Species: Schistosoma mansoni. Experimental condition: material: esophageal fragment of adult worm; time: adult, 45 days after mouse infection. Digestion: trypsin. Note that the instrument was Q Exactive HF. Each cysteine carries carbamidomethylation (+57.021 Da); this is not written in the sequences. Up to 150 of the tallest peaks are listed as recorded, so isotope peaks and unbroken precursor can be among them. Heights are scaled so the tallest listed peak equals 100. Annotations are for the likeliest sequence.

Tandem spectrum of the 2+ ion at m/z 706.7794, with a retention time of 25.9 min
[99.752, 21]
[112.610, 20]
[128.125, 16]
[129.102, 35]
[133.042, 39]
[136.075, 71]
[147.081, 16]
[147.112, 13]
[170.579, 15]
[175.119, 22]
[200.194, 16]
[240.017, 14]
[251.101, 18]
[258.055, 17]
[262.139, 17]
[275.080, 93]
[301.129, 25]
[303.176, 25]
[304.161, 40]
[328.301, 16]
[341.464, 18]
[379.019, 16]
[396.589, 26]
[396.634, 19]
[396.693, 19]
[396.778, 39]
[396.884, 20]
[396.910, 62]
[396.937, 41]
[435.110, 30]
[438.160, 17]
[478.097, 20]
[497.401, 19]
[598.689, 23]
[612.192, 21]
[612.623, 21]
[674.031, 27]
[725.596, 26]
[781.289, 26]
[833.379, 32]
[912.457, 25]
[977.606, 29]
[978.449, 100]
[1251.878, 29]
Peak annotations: y1-H2O 129.102; a1 133.042; y1 147.112; b2-NH3 258.055; y2 262.139; b2 275.080; b3 435.110; y8 978.449
Candidates, best first:
* CNCPENTQFDK | good
Mods: only the fixed ones
Elemental formula: C56H85N17O22S2
Monoisotopic mass: 1411.5496 Da
Bond coverage: 4 of 10
Source protein: Fibrillin-2-like (A0A3Q0KBG5)
Organism: Schistosoma mansoni
Stretches of unproven order: C1-N2, P4-F9